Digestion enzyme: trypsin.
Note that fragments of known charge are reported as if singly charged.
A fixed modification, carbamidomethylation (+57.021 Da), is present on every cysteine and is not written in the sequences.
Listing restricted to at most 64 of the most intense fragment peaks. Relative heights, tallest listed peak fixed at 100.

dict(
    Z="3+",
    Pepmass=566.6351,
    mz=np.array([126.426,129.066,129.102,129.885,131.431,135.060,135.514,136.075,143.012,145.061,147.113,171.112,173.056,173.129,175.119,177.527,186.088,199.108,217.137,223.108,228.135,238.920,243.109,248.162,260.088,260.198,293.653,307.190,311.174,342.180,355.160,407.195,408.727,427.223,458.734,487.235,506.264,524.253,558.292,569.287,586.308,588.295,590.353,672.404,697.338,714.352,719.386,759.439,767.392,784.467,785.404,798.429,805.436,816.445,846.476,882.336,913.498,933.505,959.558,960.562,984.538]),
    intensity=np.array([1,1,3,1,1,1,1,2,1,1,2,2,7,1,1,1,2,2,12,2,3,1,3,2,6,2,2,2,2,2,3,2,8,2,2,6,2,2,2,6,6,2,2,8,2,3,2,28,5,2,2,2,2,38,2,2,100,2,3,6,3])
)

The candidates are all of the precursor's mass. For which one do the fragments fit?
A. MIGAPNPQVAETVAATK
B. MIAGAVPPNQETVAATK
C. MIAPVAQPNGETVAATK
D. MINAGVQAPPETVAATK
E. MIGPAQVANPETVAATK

Option D, MINAGVQAPPETVAATK. The matched b and y ions number 4 for A, 4 for B, 5 for C, 12 for D and 6 for E.

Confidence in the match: 99%
Explained peaks: 129.066 is int. AG; 129.102 is y1-H2O; 147.113 is y1; 171.112 is int. VA; 186.088 is int. NA; 217.137 is a2; 228.135 is int. IN; 243.109 is int. NAG; 248.162 is y2; 342.180 is int. NAGV; 408.727 is y8(2+); 427.223 is int. PETV; 487.235 is b5; 586.308 is b6; 590.353 is y6; 697.338 is b7-NH3; 714.352 is b7; 719.386 is y7; 767.392 is b8-H2O; 785.404 is b8; 798.429 is y8-H2O; 816.445 is y8; 913.498 is y9; 984.538 is y10